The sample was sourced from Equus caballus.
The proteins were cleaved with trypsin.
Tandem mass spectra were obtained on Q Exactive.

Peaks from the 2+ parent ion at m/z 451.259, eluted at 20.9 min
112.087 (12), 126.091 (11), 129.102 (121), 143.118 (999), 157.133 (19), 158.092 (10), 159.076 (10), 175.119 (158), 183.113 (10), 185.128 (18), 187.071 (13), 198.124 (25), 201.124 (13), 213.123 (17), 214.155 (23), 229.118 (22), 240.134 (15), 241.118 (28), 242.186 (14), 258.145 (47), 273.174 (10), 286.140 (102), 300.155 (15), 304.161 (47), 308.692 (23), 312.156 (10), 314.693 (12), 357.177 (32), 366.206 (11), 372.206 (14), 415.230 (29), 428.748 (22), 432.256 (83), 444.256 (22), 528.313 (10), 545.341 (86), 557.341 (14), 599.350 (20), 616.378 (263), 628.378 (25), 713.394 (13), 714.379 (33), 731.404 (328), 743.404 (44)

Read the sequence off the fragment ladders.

The precursor m/z of 451.259 at charge 2+ translates to a neutral mass of 900.503 Da.

Start at 19.018 (water plus a proton) and follow the y series from the C-terminus:
y1 175.119: +156.101 = R
y2 304.161: +129.042 = E
y3 432.256: +128.095 = K
y4 545.341: +113.085 = L/I
y5 616.378: +71.037 = A
y6 731.404: +115.026 = D
Remaining mass between the last y ion and MH+: 170.11 = L/I with the terminal +57.02

In the b series, reading runs from the N-terminus and begins at a proton (1.007):
b2 286.140: +285.133 = a mass that would fit E + R, or V + W
b3 357.177: +71.037 = A

Match: (cam)-LDALKER, calculated mass 900.503 Da. Telling L from I takes more than these masses.

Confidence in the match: 0.85
What each peak is:
112.09	Imm-R-NH3
143.12	a1
157.13	int. AL-CO
158.09	y1-NH3
159.08	int. DA-CO
175.12	y1
185.13	int. AL
187.07	int. DA
242.19	int. LK
258.15	a2
273.17	y4^2+
286.14	b2
300.16	int. DAL
304.16	y2
308.69	y5^2+
357.18	b3
366.21	y6^2+
415.23	y3-NH3
432.26	y3
528.31	y4-NH3
545.34	y4
599.35	y5-NH3
616.38	y5
713.39	y6-H2O
714.38	y6-NH3
731.40	y6